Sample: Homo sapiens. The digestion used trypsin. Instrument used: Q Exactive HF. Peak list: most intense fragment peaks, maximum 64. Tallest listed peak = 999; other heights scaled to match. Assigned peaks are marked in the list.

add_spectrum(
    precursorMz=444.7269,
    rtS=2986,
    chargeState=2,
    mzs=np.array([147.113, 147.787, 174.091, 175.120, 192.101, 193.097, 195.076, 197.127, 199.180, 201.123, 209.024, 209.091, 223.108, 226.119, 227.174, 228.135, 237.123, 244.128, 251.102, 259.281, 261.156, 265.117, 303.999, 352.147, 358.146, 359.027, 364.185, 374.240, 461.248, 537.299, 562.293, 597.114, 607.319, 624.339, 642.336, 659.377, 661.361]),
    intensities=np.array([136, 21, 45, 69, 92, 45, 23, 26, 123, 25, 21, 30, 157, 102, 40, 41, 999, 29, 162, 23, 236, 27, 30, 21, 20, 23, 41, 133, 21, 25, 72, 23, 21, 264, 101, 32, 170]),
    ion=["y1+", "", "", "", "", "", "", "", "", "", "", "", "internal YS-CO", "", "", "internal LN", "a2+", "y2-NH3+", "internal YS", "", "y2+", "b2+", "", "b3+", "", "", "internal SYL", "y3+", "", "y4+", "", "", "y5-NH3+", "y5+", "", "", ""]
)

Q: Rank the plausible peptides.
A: TYSYLNK 0.99

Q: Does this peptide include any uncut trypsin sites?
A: No.